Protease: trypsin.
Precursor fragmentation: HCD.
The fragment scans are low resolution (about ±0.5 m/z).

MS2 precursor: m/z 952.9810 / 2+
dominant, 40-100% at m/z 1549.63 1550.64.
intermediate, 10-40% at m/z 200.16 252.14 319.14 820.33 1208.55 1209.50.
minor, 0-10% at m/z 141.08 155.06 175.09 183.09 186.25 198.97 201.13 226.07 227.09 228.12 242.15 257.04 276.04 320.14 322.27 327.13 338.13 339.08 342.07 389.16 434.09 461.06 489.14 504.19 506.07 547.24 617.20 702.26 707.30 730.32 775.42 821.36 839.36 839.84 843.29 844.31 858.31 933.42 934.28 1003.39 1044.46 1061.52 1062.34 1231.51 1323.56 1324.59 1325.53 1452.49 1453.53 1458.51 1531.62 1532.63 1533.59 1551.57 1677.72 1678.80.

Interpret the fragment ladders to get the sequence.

The precursor is at m/z 952.9810, its charge is 2+, and its neutral mass is 1903.947 Da.

y series read C-terminus first; origin at water plus a proton (19.018):
y1 175.09: +156.07 = R
y3 319.14: +144.05 = tentatively G + S, order unknown
y4 434.09: +114.95 = D
y5 547.24: +113.15 = L/I
y6 707.30: +160.06 = C(+57.02)
y7 820.33: +113.03 = L/I
y8 933.42: +113.09 = L/I
y9 1061.52: +128.10 = K/Q
y10 1208.55: +147.03 = F
y11 1323.56: +115.01 = D
y12 1452.49: +128.93 = E
y13 1549.63: +97.14 = P
y14 1677.72: +128.09 = K/Q
Delta mass, final y ion to intact peptide (MH+): 227.23 = tentatively A + R, or K/Q + V, or L/I + N, order unknown

Putting the steps together: <gap 227.23>(K/Q)PEDF(K/Q)LLC[+57.0215]LD<gap 144.05>R. This is not a full sequence. L = Leu or Ile.

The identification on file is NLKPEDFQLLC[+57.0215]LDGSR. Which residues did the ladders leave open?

NL accounts for the 227.23 gap (calc. 227.127).
GS accounts for the 144.05 gap (calc. 144.053).
Calculated mass 1903.946 Da; observed 1903.947 Da.

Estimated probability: 99%
Matched peaks: y1 175.09; y3 319.14; y4 434.09; y5 547.24; y6 707.30; y7 820.33; y8 933.42; y9 1061.52; y10 1208.55; y11 1323.56; y12 1452.49; y13 1549.63; y13²⁺ 775.42; y14 1677.72; y14²⁺ 839.36; b2 228.12; y9-NH3 1044.46; y13-H2O 1531.62; y13-NH3 1532.63; b3-H2O 338.13; b3-NH3 339.08; a2 200.16; y7 13C 821.36; y8 13C 934.28; y9 13C 1062.34; y10 13C 1209.50; y11 13C 1324.59; y12 13C 1453.53; y13-NH3 13C 1533.59; y13 13C 1550.64; y14 13C 1678.80